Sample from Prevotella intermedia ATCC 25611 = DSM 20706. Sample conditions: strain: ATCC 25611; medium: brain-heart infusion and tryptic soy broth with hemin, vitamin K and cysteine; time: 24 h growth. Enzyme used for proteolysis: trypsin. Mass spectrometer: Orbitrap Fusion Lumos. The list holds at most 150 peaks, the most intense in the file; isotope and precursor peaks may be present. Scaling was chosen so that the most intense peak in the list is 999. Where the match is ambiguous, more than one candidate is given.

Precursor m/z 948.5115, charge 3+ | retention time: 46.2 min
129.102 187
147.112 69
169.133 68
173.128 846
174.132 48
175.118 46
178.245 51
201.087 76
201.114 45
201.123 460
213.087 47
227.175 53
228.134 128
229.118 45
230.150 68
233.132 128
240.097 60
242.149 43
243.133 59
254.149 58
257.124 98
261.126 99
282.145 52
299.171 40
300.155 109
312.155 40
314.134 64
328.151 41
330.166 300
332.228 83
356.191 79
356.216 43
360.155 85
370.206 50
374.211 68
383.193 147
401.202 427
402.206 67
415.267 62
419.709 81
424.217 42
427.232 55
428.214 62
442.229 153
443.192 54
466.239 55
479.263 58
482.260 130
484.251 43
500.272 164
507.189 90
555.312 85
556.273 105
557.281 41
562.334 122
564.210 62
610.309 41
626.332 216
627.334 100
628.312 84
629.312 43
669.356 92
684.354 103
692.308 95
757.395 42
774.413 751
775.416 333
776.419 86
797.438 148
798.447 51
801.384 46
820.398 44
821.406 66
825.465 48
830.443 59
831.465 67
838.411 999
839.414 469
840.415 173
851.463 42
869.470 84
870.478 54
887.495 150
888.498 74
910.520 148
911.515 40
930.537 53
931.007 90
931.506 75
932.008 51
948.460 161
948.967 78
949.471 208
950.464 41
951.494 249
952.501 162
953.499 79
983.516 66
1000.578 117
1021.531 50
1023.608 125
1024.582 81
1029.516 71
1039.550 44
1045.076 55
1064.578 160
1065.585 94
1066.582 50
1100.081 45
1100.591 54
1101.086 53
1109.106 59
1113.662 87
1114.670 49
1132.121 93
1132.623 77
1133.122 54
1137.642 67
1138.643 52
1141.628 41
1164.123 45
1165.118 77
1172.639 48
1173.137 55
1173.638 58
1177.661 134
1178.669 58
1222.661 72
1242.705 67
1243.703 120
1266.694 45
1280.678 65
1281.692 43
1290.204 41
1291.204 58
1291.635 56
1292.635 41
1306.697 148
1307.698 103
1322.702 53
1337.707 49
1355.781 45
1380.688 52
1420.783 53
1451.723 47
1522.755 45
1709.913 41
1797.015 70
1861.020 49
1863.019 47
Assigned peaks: [(147.11, "y1+ +K"), (332.23, "y3+ +GK"), (479.26, "y4+ +M[Oxidation]"), (626.33, "y5+ +F"), (838.41, "y7+ +PD"), (419.71, "y7++"), (951.49, "y8+ +I"), (1064.58, "y9+ +L"), (1177.66, "y10+ +L"), (1306.70, "y11+ +E"), (1861.02, "y16+"), (931.01, "y16++"), (1172.64, "y20++"), (201.12, "b2+ +TV"), (330.17, "b3+ +E"), (401.20, "b4+ +A"), (500.27, "b5+ +V"), (869.47, "b8+ +QQL"), (983.52, "b9+ +N"), (129.10, "y1-H2O+"), (415.27, "y4-CH4SO+"), (562.33, "y5-CH4SO+"), (774.41, "y7-CH4SO+"), (820.40, "y7-H2O+"), (887.50, "y8-CH4SO+"), (1000.58, "y9-CH4SO+"), (1113.66, "y10-CH4SO+"), (1242.71, "y11-CH4SO+"), (1797.02, "y16-CH4SO+"), (1100.08, "y19-NH3++"), (1164.12, "y20-NH3++"), (312.16, "b3-H2O+"), (383.19, "b4-H2O+"), (482.26, "b5-H2O+"), (851.46, "b8-H2O+"), (173.13, "a2+"), (201.09, "int. EA"), (213.09, "int. PD"), (227.18, "int. LL"), (228.13, "int. VQ"), (229.12, "int. VE"), (230.15, "int. TK"), (242.15, "int. QL"), (243.13, "int. IE"), (257.12, "int. QQ"), (282.15, "int. VEA-H2O"), (299.17, "int. AVQ"), (300.16, "int. VEA"), (314.13, "int. PDT"), (356.19, "int. VQQ"), (356.22, "int. IEL"), (360.16, "int. PDF"), (370.21, "int. QQL"), (427.23, "int. AVQQ"), (428.21, "int. EAVQ"), (442.23, "int. PDTK"), (484.25, "int. QQLN"), (507.19, "int. PDFM[Oxidation]"), (555.31, "int. PDTKI"), (564.21, "int. PDFM[Oxidation]G"), (684.35, "int. PDTKIE"), (692.31, "int. PDFM[Oxidation]GK"), (174.13, "a2+ iso1"), (402.21, "b4+ iso1"), (627.33, "y5+ iso1"), (775.42, "y7-CH4SO+ iso1"), (776.42, "y7-CH4SO+ iso2"), (839.41, "y7+ iso1"), (840.42, "y7+ iso2"), (870.48, "b8+ iso1"), (888.50, "y8-CH4SO+ iso1"), (931.51, "y16++ iso1"), (932.01, "y16++ iso2"), (952.50, "y8+ iso1"), (953.50, "y8+ iso2"), (1065.59, "y9+ iso1"), (1066.58, "y9+ iso2"), (1100.59, "y19-NH3++ iso1"), (1101.09, "y19-NH3++ iso2"), (1114.67, "y10-CH4SO+ iso1"), (1173.14, "y20++ iso1"), (1173.64, "y20++ iso2"), (1178.67, "y10+ iso1"), (1307.70, "y11+ iso1")]
Possible peptides:
  TVEAVQQLNPDTKIELLIPDFM[Oxidation]GKK 99%
PTMs: oxidation on M22 | Molecular formula: C127H211N31O40S | Calculated mass: 2842.5150 Da | Bond coverage: 15 of 24 | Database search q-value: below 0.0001 | Measured neutral mass: 2842.513 Da